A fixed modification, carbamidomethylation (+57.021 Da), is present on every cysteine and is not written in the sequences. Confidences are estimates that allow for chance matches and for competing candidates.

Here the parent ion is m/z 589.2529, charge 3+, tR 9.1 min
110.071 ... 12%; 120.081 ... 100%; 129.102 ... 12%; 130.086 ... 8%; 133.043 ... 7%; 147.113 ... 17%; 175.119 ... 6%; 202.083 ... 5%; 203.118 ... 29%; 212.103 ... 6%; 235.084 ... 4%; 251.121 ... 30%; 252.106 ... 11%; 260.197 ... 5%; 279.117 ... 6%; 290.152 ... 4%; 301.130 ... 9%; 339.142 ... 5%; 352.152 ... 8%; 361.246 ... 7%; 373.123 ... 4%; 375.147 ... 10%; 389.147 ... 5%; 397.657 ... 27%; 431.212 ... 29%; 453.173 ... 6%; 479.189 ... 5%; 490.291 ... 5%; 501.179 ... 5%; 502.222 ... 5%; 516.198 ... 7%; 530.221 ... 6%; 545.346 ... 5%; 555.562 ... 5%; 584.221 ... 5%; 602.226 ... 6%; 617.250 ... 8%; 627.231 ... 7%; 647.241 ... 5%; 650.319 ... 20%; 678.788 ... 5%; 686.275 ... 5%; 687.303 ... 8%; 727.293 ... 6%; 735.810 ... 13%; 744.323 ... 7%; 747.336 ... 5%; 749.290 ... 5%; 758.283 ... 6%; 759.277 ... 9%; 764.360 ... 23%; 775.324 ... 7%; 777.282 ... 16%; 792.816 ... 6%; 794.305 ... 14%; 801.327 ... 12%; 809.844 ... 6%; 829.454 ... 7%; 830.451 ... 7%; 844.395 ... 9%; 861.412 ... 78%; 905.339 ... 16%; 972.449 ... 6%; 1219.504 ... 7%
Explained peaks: 110.07 (imm. H) | 120.08 (imm. F) | 129.10 (y1-H2O) | 130.09 (y1-NH3) | 133.04 (imm. C(cam)) | 147.11 (y1) | 212.10 (PN internal) | 251.12 (a2) | 260.20 (y2) | 279.12 (b2) | 339.14 (NHS internal) | 361.25 (y3) | 375.15 (b3-H2O) | 389.15 (b6++) | 431.21 (y7++) | 453.17 (b7++) | 490.29 (y4) | 501.18 (PNCE internal) | 502.22 (a4) | 530.22 (b4) | 602.23 (PNCET internal) | 617.25 (b5) | 650.32 (y5) | 678.79 (y11-NH3++) | 687.30 (y11++) | 735.81 (y12-NH3++) | 744.32 (y12++) | 747.34 (y6-NH3) | 749.29 (a6) | 759.28 (b6-H2O) | 764.36 (y6) | 777.28 (b6) | 801.33 (b13-H2O++) | 809.84 (y13++) | 844.40 (y7-NH3) | 861.41 (y7) | 905.34 (b7) | 972.45 (y8-NH3) | 1219.50 (y10-NH3)
Hits: {"FMNHSCQPNCETLK": "99%"}
Mods: only the fixed ones
Molecular formula: C72H112N22O24S3
Monoisotopic mass: 1764.7382 Da
Precursor mass error: -0.7 ppm
Explained intensity: 73%
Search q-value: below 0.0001
Neutral mass: 1764.737 Da

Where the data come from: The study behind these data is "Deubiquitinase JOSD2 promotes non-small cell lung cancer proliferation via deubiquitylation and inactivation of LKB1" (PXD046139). The sample analysed here came from Homo sapiens. Digestion was done with trypsin. Instrument and fragmentation method: Q Exactive Plus, HCD.